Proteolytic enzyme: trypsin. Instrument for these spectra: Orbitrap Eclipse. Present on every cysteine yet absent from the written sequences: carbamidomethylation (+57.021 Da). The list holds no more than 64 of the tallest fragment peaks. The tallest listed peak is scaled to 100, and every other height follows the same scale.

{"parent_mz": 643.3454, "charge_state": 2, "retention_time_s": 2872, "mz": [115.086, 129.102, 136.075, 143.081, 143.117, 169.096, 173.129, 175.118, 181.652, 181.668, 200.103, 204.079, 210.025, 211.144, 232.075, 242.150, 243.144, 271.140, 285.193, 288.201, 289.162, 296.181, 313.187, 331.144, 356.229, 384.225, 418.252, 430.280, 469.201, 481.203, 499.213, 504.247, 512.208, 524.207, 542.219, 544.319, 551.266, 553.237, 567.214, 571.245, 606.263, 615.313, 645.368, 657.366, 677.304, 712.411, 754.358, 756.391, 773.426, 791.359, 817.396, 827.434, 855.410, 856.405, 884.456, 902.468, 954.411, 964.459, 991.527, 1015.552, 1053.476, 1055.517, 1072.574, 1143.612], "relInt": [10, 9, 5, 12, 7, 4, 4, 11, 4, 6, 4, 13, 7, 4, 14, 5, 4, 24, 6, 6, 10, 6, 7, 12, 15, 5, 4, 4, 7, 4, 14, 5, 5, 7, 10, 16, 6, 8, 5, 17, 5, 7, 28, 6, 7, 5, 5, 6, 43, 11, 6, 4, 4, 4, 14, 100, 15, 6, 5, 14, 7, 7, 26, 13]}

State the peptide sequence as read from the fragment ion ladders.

The precursor, m/z 643.3454 with charge state 2+, has neutral mass 1284.676 Da.

The y ladder begins at 19.018 (water plus a proton) and is read from the C-terminus:
y1 175.118: +156.100 = R
y2 288.201: +113.083 = L/I
y4 430.280: +142.079 = a gap consistent with A + A
y5 544.319: +114.039 = N
y6 645.368: +101.049 = T
y7 773.426: +128.058 = Q
y8 902.468: +129.042 = E
y9 1015.552: +113.084 = L/I
y10 1072.574: +57.022 = G
y11 1143.612: +71.038 = A
How far from the last y ion to MH+? 142.07 = a gap consistent with A + A

b series, reading in from the N-terminus, initial value a proton (1.007):
b2 143.081: +142.074 = a gap consistent with A + A
b(n) 271.140: +128.059 = tentatively Q, or A + G, order unknown
b(n) 384.225: +113.085 = L/I

The steps fix (142.074 Da)AGLEQTN(142.079 Da)LR, where a mass stands for residues that they leave open. Read L as L or I.

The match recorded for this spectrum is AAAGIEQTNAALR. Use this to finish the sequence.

- AA: calculated 142.074, observed 142.074
- AA: calculated 142.074, observed 142.079
Total: 1284.679 Da calculated, 1284.676 Da from the precursor.

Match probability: 99%
Annotation: 902.468 y8, 773.426 y7, 645.368 y6, 1072.574 y10, 271.140 b4, 544.319 y5, 356.229 a5, 884.456 y8-H2O, 1015.552 y9, 1143.612 y11, 143.081 b2, 175.118 y1, 115.086 a2, 313.187 int AAGI, 288.201 y2, 384.225 b5, 242.150 int AGI, 243.144 a4, 200.103 int AAG, 430.280 y4
Likely interfering peptide: CAVYNAMADNR/2 at m/z 642.78, with 232.075 b2, 289.162 y2, 331.144 b3, 606.263 y5, 677.304 y6, 954.411 y8, 1053.476 y9